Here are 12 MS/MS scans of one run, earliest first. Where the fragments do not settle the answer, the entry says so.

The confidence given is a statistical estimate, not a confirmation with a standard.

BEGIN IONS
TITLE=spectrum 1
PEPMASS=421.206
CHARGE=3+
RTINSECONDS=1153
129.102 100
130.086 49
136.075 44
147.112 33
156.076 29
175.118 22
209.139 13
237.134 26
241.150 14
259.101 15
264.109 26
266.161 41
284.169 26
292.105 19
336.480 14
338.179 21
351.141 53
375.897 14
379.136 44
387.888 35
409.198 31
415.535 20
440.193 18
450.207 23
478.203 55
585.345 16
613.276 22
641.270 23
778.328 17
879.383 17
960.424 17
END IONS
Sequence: SD(-18.01)GHVYHTVHK, 60% / S(-18.01)DGHVYHTVHK, 30%
Identified fragments for the leading candidate:
129.10 y1-H2O
130.09 y1-NH3
136.08 Imm-Y
147.11 y1
209.14 int HV-CO
237.13 int HV
266.16 y2-H2O
284.17 y2
292.11 int D(-18.01)GH
351.14 a4
379.14 b4
415.54 parent-NH3+++
440.19 b8++
450.21 a5
478.20 b5
613.28 a6
641.27 b6
778.33 b7
879.38 b8
960.42 b9-H2O

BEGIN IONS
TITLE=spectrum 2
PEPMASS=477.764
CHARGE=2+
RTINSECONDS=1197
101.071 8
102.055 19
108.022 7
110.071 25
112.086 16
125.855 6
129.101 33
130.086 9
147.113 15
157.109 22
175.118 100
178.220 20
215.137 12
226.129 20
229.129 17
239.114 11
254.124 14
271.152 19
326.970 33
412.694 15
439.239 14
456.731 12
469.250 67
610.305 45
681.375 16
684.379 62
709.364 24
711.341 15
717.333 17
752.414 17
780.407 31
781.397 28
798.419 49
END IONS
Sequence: RNPAGNVAR, 99%
Identified fragments:
112.09 Imm-R-NH3
157.11 y1-H2O
175.12 y1
229.13 y2-NH3
254.12 b2-NH3
271.15 b2
439.24 b4
469.25 parent-NH3++
610.31 b6
681.38 a7
684.38 y7
709.36 b7
752.41 a8
780.41 b8
781.40 y8-NH3
798.42 y8

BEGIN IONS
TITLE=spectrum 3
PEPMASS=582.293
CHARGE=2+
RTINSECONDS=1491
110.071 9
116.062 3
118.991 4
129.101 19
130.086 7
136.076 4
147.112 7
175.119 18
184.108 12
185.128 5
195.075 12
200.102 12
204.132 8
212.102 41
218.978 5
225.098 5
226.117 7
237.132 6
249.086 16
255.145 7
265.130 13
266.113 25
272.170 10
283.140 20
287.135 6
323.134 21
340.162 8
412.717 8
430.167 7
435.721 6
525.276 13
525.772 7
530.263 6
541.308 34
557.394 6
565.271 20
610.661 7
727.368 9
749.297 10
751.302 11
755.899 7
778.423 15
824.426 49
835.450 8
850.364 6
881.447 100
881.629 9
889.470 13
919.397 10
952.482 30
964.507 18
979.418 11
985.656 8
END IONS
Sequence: NPAGPS(+27.99)APATPR, 85% / something else, 15%
Identified fragments:
175.12 y1
184.11 a2
195.08 b2-NH3
212.10 b2
226.12 int PAG
255.15 a3
265.13 b3-H2O
266.11 b3-NH3
272.17 y2
283.14 b3
323.13 b4-NH3
340.16 b4
412.72 y8++
525.28 y11++
541.31 y5
727.37 y7
824.43 y8
881.45 y9
952.48 y10

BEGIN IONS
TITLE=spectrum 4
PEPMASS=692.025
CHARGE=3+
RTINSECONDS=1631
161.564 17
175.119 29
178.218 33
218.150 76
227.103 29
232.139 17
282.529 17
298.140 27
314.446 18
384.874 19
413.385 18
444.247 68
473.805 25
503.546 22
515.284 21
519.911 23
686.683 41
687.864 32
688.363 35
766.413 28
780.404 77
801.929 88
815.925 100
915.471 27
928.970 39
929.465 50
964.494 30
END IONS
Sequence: RPLRPQVVTDD(-18.01)DGQAPEAK, 10% / RPLRPQVVTDDD(-18.01)GQAPEAK, 10% / RPLRPQVVTD(-18.01)DDGQAPEAK, 10% / RPLRPQVVT(-18.01)DDDGQAPEAK, 5% / something else, 65%
Identified fragments for the leading candidate:
175.12 b3-H2O++
218.15 y2
227.10 int PE
298.14 int APE
444.25 y4
473.81 b8++
515.28 y5
687.86 b12++
688.36 b12++ M+1
780.40 b14++
815.93 b15++
928.97 b17++
929.47 b17++ M+1
964.49 b18++

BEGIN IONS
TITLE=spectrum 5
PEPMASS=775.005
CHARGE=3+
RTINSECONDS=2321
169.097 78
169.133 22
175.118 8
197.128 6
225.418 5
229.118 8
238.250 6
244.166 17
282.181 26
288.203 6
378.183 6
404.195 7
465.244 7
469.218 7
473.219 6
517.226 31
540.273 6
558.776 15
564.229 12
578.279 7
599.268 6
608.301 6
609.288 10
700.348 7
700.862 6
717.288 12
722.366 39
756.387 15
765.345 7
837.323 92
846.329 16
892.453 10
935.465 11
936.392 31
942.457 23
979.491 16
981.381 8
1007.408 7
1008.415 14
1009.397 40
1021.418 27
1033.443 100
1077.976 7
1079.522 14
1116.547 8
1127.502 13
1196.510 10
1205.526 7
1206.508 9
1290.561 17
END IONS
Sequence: PALPSC(+57.02)KEDEYPVGSEC(+57.02)C(+57.02)PK, 90%
Identified fragments:
169.10 b2
169.13 int PV-CO
197.13 int PV
244.17 y2
282.18 b3
404.20 y3
473.22 int PSC(+57.02)K
517.23 y9++
564.23 y4
717.29 int PSC(+57.02)KED
837.32 y7
936.39 y8
1021.42 y17++
1033.44 y9
1127.50 b10
1196.51 y10
1290.56 b11

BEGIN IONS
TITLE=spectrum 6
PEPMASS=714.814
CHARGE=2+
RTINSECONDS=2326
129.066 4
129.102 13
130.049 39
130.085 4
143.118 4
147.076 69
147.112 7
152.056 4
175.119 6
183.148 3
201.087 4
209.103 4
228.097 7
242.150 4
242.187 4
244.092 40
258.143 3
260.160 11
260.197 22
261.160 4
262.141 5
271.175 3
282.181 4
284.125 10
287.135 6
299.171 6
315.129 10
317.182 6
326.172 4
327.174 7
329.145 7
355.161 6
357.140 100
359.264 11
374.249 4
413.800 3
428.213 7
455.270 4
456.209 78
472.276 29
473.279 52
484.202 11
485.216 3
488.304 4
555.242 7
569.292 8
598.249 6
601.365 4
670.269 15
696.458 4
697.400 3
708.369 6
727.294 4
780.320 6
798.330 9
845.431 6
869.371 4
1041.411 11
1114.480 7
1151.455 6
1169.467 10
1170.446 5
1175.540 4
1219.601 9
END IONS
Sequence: AGDAPGEAEADGAGLQ, 99%
Identified fragments:
129.07 b2
130.05 y1-NH3
147.08 y1
242.15 y2-H2O
244.09 b3
260.16 y2
284.13 int DAP
287.14 a4
299.17 y3-H2O
315.13 b4
317.18 y3
355.16 int APGE
428.21 y5-NH3
484.20 int PGEAE
555.24 int PGEAEA
598.25 b7
780.32 b9-H2O
798.33 b9
1041.41 b12
1151.46 b14-H2O
1169.47 b14

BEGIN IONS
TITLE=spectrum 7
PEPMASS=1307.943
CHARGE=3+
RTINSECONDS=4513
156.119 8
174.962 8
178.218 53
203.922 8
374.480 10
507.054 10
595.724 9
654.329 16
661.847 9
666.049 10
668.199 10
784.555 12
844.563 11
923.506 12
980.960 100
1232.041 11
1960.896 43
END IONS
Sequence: DGQETAWASGEVEYDPRSFQSSQGWTAGHRAAGGIGR, 15% / DGYAVRAADGPGDRFIIGESQAGEQPTQTVM(+15.99)PGQVMR with an M+1 precursor, 5% / DGYAVRAADGPGDRFIIGESQAGEQPTQTVMP(+15.99)GQVMR with an M+1 precursor, 5% / DGYAVRAADGP(+15.99)GDRFIIGESQAGEQPTQTVMPGQVMR with an M+1 precursor, 5% / something else, 70%
Identified fragments for the leading candidate: -

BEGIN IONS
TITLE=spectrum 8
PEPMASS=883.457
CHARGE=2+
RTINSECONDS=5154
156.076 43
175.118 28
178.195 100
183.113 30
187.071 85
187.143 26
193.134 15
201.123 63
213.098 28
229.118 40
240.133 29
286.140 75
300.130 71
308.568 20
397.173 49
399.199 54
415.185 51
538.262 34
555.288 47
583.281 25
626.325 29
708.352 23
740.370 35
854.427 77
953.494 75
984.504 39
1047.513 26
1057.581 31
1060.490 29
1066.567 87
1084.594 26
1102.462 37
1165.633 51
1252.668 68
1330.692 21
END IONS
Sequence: EVGEVSVLVNNAGVVSGH, 99%
Identified fragments:
156.08 y1
187.07 int GE
201.12 a2
213.10 y2
229.12 b2
286.14 b3
300.13 y3
397.17 b4-H2O
399.20 y4
415.19 b4
555.29 y6
583.28 b6-H2O
626.33 y7
740.37 y8
953.49 y10
1066.57 y11
1165.63 y12
1252.67 y13

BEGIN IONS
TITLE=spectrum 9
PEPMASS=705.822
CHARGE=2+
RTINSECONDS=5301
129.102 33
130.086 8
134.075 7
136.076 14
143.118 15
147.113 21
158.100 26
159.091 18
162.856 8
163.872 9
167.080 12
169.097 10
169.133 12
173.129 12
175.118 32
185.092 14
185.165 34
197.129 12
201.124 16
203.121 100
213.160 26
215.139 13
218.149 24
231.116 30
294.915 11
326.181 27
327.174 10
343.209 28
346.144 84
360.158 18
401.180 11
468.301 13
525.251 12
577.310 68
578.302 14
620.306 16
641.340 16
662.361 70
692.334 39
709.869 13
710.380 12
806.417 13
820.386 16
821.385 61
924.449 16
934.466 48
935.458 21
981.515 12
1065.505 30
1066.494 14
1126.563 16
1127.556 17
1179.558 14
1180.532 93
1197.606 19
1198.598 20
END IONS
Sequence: MVDMLQ(+0.98)DSFPAR, 99%
Identified fragments:
169.10 int PA
175.12 y1
203.12 a2
231.12 b2
326.18 y3-NH3
343.21 y3
346.14 b3
360.16 int DML
577.31 y5
692.33 y6
821.39 y7
934.47 y8
1065.51 y9
1180.53 y10

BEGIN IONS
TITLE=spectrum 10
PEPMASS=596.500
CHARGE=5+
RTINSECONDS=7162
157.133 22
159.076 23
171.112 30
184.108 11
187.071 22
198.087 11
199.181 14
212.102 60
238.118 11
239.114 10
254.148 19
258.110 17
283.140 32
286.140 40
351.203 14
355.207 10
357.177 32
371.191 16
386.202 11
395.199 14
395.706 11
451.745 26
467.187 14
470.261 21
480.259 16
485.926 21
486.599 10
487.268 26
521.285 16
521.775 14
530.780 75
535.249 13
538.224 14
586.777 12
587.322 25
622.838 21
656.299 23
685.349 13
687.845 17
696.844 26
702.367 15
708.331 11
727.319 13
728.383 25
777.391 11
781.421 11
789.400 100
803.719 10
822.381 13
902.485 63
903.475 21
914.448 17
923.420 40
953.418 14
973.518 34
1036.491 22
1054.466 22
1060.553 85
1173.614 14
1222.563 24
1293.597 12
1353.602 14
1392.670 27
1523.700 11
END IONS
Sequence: VADALTNAVAHVDDMPNALSALSD(-18.01)LHAHK, 80% / something else, 20%
Identified fragments:
159.08 int SA
171.11 b2
184.11 int PN-CO
187.07 int AD
212.10 int PN
258.11 int ADA
283.14 int PNA
286.14 b3
355.21 y3
357.18 b4
371.19 int ADAL
386.20 y7-H2O++
395.20 y7++
451.75 y8++
467.19 int HVDD
470.26 b5
485.93 y14+++
487.27 y9++
521.78 y10-H2O++
530.78 y10++
587.32 y11++
622.84 y12++
685.35 b7
687.85 b14-H2O++
696.84 b14++
702.37 y6
728.38 y14++
789.40 y7
902.49 y8
973.52 y9
1060.55 y10
1392.67 b14
1523.70 b15

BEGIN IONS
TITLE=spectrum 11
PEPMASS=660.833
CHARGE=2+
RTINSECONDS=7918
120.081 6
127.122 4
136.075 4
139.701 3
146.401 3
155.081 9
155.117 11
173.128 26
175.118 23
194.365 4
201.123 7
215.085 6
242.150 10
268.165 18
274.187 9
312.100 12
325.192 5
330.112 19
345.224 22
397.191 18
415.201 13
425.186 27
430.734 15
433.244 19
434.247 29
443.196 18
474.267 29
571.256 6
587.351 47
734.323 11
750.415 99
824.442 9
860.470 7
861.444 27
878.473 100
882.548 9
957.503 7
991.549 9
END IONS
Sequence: C(+39.99)VSIQYLEAVR, 70% / something else, 30%
Identified fragments:
136.08 Imm-Y
173.13 int SI-CO
175.12 y1
201.12 int SI
215.09 a2
242.15 int IQ
274.19 y2
312.10 b3-H2O
330.11 b3
345.22 y3
415.20 a4
425.19 b4-H2O
430.73 y7-H2O++
443.20 b4
474.27 y4
571.26 b5
587.35 y5
734.32 b6
750.42 y6
860.47 y7-H2O
861.44 y7-NH3
878.47 y7
991.55 y8

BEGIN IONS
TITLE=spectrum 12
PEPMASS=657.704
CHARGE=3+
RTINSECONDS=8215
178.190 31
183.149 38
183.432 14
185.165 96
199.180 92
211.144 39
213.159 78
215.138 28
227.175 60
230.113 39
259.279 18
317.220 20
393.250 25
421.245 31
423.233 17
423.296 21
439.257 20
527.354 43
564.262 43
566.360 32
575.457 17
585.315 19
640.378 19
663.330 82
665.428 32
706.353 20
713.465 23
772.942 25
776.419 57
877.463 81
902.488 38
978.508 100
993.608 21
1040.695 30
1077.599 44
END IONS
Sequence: LLEPLVTQVTTLVN(+0.98)TNSK, 60% / LLEPLVTQVTTLVNTN(+0.98)SK, 35%
Identified fragments for the leading candidate:
183.15 int PL-CO
185.17 int LV-CO
199.18 a2
211.14 int PL
213.16 int LV
215.14 int TL
227.18 b2
230.11 int TQ
439.26 int EPLV
564.26 y5
566.36 b5
663.33 y6
665.43 b6
776.42 y7
877.46 y8
978.51 y9
993.61 b9
1077.60 y10

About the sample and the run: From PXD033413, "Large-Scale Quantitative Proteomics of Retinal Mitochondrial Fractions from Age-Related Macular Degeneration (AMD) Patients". Origin (species): Homo sapiens. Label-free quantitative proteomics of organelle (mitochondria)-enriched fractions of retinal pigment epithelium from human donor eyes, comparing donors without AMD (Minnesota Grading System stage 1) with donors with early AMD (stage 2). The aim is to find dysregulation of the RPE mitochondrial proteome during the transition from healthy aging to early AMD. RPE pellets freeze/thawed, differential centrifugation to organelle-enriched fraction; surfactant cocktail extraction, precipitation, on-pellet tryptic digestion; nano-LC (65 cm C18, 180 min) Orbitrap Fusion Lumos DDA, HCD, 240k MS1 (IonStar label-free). Recorded for this sample: material: retinal pigment epithelium, organelle-enriched fraction; clinical group: no AMD (Minnesota Grading System stage 1). Digestion protease: trypsin. Mass spectrometer: Orbitrap Fusion Lumos.